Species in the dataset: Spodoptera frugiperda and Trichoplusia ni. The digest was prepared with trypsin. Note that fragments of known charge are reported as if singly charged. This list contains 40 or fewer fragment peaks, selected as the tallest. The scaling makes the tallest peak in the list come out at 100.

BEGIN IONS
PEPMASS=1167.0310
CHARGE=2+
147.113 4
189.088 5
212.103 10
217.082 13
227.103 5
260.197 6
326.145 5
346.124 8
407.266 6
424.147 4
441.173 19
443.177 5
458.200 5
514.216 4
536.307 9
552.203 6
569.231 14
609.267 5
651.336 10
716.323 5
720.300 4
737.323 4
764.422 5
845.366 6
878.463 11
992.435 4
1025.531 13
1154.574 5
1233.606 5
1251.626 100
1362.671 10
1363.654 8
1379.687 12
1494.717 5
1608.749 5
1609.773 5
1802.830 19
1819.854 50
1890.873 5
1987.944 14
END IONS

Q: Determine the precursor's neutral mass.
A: The value is 2332.047 Da, the product of (m/z − 1.00728) and 2.

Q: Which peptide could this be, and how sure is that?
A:
- SEEPAPNNDQPEFNLDEFLK (99%)

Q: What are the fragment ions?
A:
147.113: y1
260.197: y2
407.266: y3
536.307: y4
651.336: y5
764.422: y6
878.463: y7
1025.531: y8
1154.574: y9
1251.626: y10
1379.687: y11
1494.717: y12
1608.749: y13
1819.854: y15
1890.873: y16
1987.944: y17
217.082: b2
346.124: b3
443.177: b4
514.216: b5
1233.606: y10-H2O
1362.671: y11-NH3
1802.830: y15-NH3
189.088: a2
212.103: internal-PN
227.103: internal-EP
326.145: internal-PNN
441.173: internal-PNND
569.231: internal-PNNDQ
609.267: internal-PAPNND
716.323: internal-PEFNLD